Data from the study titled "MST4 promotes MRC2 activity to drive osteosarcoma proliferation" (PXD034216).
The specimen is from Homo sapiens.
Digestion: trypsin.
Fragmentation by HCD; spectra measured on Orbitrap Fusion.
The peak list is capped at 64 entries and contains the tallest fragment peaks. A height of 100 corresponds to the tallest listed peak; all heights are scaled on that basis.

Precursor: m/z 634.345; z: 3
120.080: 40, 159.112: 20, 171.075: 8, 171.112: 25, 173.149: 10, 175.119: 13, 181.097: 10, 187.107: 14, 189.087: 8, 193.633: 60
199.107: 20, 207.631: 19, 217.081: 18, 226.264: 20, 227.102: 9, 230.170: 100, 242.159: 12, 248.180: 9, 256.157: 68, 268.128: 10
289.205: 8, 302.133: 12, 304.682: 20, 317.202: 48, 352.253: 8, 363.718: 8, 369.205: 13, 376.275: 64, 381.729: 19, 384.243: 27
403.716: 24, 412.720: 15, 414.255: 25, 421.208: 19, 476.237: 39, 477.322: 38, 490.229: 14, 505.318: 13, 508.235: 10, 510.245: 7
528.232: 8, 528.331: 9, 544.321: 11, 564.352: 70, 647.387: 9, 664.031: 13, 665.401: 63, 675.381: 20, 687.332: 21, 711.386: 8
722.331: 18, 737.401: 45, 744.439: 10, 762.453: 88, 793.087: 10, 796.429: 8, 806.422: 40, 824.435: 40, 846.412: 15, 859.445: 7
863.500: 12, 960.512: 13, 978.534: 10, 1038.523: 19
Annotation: 159.112 [int SV-CO]; 171.075 [int TS-H2O]; 171.112 [int TP-CO]; 181.097 [int TP-H2O]; 187.107 [int SV]; 189.087 [int TS]; 199.107 [int TP]; 217.081 [int ES]; 227.102 [int PE]; 230.170 [cleaved tag]; 289.205 [a1]; 302.133 [int SVD]; 317.202 [b1]; 376.275 [y1]; 381.729 [y5 2+]; 414.255 [b2]; 421.208 [int PPPE]; 477.322 [y2]; 508.235 [int PPPES]; 528.232 [int PESVD]; 564.352 [y3]; 647.387 [y4-H2O]; 665.401 [y4]; 737.401 [b5]; 744.439 [y5-H2O]; 762.453 [y5]; 806.422 [b6-H2O]; 824.435 [b6]; 863.500 [y6]; 960.512 [y7-H2O]; 978.534 [y7]; 1038.523 [b8]
Likeliest peptide: [TMT6plex]-SPPPESVDTPTSTK[TMT6plex] - secure, 99%
Modified residues: a TMT 6/10/11-plex tag on the N-terminus and a TMT 6/10/11-plex tag on K14 | Intensity explained: 60% | Bond coverage: 11 of 13 | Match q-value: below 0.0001 | Source protein: Proliferation marker protein Ki-67 (MKI67, P46013) | Precursor neutral mass: 1900.013 Da